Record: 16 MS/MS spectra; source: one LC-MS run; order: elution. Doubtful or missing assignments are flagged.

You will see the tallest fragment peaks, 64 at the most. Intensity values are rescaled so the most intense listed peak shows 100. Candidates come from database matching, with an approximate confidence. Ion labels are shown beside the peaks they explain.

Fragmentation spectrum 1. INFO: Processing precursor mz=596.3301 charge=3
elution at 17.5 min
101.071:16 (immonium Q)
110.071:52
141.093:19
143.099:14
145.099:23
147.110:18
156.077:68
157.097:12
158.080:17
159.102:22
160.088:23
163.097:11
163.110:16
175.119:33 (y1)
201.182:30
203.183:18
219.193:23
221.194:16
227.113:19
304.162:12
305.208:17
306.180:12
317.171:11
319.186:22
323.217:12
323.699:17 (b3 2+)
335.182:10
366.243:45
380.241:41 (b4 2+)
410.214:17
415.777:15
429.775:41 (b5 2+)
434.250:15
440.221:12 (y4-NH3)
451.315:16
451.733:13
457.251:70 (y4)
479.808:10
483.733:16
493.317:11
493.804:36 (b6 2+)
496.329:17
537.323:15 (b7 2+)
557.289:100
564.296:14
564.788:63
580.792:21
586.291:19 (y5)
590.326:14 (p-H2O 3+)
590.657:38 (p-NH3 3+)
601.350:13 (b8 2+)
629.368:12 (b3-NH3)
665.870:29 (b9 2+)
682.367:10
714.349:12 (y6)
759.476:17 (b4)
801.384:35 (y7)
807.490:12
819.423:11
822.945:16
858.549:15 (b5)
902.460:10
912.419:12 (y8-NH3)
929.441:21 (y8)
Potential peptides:
  [+304.2054]-RGQIVQSQEPANR 0.99
Bond coverage: 8 of 12 | Organism: Penaeus vannamei

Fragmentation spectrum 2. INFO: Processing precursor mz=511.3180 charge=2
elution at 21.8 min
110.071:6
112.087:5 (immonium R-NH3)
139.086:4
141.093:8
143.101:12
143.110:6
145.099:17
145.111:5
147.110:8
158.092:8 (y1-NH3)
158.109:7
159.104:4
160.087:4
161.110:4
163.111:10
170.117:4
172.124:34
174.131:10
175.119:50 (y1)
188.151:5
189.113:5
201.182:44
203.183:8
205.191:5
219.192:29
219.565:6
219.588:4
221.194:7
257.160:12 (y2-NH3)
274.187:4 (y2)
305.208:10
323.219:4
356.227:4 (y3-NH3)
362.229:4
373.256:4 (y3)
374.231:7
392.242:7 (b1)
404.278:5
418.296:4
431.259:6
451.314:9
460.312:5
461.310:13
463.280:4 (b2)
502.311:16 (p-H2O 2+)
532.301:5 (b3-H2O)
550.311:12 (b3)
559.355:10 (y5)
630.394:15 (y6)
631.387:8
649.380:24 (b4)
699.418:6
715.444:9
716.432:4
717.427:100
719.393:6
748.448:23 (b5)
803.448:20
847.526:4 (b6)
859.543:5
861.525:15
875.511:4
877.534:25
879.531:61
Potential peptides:
  [+304.2054]-SASVVVR 0.99
Bond coverage: 6 of 6 | Organism: Penaeus vannamei

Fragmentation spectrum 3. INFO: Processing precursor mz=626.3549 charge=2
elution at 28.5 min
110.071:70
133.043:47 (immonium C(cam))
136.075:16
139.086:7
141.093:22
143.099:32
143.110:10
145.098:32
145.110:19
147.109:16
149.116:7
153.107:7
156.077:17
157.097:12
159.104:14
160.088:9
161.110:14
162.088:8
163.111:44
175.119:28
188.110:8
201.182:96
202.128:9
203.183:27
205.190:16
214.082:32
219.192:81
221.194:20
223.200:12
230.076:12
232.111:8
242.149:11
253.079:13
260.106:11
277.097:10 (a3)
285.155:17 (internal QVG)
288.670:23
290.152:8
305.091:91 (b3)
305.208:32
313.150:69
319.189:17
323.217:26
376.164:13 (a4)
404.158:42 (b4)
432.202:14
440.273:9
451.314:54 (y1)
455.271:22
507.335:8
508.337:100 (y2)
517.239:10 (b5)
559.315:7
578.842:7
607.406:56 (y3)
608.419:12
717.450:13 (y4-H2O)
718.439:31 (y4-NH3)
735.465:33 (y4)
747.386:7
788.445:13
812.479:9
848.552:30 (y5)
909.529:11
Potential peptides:
  SGC[+57.0215]VIQVGK[+304.2054] 0.99
Bond coverage: 6 of 8

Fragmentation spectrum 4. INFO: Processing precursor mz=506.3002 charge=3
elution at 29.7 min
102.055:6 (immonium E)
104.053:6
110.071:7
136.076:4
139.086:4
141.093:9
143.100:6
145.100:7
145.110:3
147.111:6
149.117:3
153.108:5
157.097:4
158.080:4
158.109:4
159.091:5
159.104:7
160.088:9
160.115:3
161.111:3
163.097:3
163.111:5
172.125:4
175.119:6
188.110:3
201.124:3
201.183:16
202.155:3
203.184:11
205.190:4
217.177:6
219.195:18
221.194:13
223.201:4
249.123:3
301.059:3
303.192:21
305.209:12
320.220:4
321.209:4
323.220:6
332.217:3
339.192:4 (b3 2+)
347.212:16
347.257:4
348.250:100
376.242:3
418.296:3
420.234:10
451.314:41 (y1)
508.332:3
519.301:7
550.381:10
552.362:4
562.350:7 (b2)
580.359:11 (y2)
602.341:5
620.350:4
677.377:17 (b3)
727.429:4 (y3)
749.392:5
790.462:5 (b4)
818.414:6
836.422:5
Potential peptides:
  K[+304.2054]EDLFEK[+304.2054] 0.65

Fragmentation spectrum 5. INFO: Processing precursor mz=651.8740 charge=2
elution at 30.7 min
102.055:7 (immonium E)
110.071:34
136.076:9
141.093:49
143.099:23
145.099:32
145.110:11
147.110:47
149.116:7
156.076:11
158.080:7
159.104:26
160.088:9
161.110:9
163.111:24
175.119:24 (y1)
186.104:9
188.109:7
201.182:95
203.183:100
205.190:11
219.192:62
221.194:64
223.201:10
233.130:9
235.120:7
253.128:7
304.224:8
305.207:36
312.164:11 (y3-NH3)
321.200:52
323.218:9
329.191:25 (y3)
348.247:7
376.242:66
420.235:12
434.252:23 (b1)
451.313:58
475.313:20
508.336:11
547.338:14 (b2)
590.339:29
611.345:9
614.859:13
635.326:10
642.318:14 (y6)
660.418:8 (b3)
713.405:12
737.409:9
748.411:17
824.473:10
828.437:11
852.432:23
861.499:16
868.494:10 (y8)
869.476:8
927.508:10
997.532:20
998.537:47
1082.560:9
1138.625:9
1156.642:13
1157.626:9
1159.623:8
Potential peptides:
  [+304.2054]-EILPSEPGR with an M+1 precursor 0.50

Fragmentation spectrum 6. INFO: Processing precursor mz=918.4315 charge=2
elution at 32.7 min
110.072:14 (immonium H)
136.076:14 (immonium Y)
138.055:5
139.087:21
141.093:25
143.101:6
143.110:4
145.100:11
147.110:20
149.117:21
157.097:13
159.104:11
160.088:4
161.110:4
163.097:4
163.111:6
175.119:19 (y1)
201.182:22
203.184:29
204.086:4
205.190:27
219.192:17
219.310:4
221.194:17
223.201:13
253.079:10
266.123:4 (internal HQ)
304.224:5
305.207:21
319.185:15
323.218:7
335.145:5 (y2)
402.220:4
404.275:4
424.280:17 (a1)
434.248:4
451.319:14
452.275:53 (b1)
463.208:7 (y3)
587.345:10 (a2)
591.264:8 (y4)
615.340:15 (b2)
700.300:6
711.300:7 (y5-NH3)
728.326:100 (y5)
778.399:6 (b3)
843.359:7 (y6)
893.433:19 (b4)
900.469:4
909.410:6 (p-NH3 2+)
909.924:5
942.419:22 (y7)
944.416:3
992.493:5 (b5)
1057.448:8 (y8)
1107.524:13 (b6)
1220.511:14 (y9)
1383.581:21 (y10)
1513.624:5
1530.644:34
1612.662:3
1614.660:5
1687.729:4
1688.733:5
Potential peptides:
  [+304.2054]-FYYDVDHQQC[+57.0215]R with an M+1 precursor 0.99
Bond coverage: 10 of 10 | Organism: Penaeus vannamei

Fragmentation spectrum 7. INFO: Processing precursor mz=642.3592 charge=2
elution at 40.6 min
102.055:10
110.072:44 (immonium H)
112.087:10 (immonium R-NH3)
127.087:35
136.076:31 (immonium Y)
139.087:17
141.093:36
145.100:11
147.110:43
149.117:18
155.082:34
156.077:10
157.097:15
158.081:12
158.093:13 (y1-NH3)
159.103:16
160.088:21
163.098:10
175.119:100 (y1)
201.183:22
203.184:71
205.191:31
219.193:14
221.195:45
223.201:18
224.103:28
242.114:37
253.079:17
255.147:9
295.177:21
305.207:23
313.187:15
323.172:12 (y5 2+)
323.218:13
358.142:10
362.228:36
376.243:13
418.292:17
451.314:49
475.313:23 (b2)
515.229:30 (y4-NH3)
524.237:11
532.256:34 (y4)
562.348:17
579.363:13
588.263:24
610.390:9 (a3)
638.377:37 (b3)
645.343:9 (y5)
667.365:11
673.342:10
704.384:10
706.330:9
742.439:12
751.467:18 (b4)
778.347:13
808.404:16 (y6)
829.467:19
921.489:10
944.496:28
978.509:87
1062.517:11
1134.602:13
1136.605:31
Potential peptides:
  [+304.2054]-VAYLGHYR with an M+1 precursor 0.90
Bond coverage: 4 of 7

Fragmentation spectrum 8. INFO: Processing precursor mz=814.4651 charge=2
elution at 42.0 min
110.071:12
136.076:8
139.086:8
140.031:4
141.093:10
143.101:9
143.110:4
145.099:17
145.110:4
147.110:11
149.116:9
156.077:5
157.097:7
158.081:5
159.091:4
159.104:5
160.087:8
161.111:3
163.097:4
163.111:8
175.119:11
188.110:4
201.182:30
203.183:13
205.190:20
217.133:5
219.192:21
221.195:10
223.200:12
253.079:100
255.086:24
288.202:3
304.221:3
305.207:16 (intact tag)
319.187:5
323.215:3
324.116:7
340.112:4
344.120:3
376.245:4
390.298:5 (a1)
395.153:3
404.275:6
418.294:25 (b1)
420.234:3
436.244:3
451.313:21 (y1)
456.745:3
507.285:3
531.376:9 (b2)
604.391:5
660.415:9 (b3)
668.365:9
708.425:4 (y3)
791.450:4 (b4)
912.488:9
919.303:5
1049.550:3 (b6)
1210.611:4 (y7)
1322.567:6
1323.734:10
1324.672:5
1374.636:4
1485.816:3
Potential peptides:
  [+304.2054]-LLEMEEQK[+304.2054] 0.85
Bond coverage: 7 of 7 | Organism: Penaeus vannamei

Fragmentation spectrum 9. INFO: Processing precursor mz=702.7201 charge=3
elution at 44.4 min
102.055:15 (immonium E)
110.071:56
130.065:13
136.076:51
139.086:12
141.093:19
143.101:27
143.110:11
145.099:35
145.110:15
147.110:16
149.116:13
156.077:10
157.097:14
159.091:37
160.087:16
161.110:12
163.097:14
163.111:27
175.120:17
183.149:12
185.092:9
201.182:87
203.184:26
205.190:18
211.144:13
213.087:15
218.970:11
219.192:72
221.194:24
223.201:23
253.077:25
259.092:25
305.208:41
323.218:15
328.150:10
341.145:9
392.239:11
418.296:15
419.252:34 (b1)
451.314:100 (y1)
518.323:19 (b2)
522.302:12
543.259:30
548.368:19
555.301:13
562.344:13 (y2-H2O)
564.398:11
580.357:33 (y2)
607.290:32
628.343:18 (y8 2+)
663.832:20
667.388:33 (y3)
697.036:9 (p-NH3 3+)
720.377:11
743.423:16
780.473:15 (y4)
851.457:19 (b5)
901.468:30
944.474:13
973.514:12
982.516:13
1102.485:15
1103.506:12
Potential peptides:
  [+304.2054]-NVFGEPDQLISEK[+304.2054], carrying a sodium ion in place of a proton (+21.982 Da) at an undetermined site 0.90
Organism: Penaeus vannamei

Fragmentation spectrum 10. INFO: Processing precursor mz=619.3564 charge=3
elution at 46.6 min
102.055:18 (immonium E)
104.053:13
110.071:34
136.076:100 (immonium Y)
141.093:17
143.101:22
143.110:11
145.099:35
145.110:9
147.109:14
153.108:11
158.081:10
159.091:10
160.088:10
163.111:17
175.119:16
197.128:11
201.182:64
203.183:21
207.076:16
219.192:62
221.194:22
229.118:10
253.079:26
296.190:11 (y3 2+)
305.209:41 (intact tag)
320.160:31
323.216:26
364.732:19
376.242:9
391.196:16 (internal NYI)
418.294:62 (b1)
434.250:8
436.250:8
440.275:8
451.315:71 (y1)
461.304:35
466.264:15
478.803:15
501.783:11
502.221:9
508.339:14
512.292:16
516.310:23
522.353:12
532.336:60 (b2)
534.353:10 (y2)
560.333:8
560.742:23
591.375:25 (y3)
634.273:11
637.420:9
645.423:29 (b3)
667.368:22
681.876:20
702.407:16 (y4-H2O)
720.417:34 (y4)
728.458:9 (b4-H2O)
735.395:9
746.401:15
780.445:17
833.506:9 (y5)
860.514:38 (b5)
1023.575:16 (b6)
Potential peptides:
  [+304.2054]-INITNYIEGT[-18.0106]K[+304.2054] 0.90
Bond coverage: 9 of 10 | Organism: Penaeus vannamei

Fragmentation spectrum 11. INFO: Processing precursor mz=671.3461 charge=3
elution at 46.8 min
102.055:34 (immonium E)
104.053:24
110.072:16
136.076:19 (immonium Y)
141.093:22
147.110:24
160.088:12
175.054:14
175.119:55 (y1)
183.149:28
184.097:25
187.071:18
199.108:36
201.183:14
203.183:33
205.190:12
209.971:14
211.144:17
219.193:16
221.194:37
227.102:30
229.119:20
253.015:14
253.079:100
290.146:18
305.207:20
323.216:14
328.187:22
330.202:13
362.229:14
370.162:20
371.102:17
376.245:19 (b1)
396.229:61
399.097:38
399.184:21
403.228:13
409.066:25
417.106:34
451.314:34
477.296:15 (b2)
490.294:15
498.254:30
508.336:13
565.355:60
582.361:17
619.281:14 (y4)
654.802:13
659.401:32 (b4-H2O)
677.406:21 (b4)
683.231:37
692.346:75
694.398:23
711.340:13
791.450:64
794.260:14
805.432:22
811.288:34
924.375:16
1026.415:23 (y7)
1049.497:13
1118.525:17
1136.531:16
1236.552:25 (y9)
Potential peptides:
  [+304.2054]-ATVTVPLYEDEWER 0.75

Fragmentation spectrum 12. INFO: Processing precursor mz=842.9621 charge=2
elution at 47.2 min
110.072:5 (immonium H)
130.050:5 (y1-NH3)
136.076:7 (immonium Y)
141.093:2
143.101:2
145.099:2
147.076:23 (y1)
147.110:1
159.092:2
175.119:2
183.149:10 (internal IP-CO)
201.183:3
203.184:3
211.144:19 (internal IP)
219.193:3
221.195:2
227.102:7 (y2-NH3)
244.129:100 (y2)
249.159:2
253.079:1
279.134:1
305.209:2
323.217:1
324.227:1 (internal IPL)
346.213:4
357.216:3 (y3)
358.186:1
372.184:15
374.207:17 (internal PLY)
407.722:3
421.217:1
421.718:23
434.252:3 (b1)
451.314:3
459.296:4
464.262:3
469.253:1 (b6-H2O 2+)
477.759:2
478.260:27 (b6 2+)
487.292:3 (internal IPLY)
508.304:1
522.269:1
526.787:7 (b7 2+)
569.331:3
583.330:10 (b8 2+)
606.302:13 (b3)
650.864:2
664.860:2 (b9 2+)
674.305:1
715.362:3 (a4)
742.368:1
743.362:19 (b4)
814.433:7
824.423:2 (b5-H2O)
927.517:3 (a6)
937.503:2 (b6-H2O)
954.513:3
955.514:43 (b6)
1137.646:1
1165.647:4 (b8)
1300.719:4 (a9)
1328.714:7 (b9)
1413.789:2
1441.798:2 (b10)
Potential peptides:
  [+304.2054]-EGDHVIPLYIPQ 0.99
Bond coverage: 9 of 11

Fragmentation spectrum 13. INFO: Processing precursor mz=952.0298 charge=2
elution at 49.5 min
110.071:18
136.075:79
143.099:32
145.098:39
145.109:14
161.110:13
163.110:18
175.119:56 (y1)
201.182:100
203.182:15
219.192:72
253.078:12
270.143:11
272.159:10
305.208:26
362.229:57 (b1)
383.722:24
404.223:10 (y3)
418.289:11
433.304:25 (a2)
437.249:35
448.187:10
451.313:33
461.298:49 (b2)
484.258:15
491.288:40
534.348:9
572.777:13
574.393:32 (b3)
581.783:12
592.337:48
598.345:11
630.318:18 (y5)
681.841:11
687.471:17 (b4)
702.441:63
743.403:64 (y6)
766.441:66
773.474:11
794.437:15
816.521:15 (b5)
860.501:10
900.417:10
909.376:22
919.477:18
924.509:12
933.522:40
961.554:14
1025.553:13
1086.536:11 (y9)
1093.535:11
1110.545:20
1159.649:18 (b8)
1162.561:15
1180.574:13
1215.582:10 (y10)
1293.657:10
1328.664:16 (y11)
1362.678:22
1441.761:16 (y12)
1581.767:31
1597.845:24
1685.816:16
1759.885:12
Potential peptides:
  [+304.2054]-GVLLEVEDLPETQR with an M+1 precursor 0.99
Bond coverage: 9 of 13 | Organism: Penaeus vannamei

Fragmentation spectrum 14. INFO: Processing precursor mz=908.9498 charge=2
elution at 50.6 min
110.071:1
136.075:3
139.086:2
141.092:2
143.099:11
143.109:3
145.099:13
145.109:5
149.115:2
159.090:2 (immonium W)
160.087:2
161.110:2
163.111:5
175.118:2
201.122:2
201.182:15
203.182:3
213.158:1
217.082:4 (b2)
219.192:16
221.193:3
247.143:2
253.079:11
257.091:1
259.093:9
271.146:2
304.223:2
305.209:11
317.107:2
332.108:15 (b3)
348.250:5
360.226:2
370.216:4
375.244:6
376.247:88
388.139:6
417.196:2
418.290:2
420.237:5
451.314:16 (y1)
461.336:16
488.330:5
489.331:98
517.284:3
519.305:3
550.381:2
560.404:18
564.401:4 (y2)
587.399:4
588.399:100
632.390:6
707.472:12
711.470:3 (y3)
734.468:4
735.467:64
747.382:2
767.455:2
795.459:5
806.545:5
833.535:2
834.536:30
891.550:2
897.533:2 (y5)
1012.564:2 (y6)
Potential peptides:
  TDDISSWDADFLK[+304.2054] 0.70

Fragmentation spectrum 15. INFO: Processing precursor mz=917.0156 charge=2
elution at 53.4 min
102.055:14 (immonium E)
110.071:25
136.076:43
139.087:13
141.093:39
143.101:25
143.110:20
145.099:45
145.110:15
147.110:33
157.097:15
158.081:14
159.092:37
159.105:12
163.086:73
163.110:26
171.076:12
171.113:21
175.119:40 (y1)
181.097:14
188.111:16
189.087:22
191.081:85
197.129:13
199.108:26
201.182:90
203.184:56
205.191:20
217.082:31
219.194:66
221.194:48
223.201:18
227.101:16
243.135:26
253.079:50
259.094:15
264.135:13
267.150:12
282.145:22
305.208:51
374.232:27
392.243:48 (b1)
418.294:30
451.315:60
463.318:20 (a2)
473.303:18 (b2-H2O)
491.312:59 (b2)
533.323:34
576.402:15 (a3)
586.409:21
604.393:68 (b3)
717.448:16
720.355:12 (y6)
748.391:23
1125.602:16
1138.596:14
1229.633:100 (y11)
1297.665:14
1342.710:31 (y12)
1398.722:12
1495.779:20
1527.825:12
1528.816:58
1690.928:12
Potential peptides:
  [+304.2054]-SVLPGILEQAVSC[+57.0215]R 0.70

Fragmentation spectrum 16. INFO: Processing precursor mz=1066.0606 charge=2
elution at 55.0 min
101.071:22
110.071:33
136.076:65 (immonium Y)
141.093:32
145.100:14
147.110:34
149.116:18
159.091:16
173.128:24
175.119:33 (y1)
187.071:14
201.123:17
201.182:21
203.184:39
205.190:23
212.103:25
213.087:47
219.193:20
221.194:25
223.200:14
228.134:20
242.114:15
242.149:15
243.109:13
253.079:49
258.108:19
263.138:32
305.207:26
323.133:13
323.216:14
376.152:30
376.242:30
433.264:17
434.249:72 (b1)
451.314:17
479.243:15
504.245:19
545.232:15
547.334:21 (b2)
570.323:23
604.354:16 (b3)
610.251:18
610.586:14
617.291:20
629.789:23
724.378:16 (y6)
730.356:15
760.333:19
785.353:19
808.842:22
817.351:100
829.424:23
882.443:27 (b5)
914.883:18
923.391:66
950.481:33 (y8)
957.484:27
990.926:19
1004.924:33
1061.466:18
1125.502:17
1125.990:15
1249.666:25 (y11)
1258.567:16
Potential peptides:
  [+304.2054]-ELGYDLSVPEFSAMIR 0.65

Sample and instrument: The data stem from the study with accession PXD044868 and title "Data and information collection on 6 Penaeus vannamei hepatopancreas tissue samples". This one is from Penaeus vannamei. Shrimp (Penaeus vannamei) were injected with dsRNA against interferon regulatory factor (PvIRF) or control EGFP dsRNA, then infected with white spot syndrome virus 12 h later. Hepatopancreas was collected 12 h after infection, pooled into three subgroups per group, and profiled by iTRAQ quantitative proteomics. Sample conditions: material: hepatopancreas; treatment: white spot syndrome virus infection; time: 12 h post infection. Digested with trypsin. The instrument in this experiment was Q Exactive HF.